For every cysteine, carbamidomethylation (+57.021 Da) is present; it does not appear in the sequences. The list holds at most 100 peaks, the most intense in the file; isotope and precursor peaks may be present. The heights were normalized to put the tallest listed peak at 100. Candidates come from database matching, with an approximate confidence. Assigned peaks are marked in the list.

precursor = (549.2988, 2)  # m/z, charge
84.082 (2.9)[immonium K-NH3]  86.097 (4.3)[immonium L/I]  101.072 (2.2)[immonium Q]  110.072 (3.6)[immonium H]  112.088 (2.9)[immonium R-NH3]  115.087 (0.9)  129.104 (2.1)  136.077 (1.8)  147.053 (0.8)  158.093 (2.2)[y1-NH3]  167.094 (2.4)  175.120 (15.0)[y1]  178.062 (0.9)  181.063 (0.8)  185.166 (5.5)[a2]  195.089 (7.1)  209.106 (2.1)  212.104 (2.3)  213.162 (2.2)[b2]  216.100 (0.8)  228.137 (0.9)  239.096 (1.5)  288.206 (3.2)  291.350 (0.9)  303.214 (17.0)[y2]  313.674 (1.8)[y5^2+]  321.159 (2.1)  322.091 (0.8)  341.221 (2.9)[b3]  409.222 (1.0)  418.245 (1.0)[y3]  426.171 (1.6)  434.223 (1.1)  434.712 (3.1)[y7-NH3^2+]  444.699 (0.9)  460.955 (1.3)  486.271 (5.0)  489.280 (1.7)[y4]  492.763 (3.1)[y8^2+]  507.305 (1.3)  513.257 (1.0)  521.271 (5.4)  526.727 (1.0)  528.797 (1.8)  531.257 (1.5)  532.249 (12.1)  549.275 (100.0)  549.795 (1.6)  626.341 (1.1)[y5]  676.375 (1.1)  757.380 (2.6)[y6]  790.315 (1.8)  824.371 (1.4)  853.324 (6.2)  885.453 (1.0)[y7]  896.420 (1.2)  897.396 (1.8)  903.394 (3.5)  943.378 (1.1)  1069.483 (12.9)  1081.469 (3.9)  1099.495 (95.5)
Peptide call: IVQMHAN(+0.98)KR (0.99)
Modifications: deamidation on N7
Observed mass: 1096.583 Da
Order not fixed by the main ion series: none

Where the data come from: Species sampled: Enterobacter cloacae. Recorded for this sample: strain: ATCC 23355; material: cell lysate; extract: streptavidin enrichment of click-labelled proteins. Proteolysis was carried out with trypsin. The mass spectrometer was Q Exactive Plus. The software merged each recognised isotope cluster into one peak at charge 1.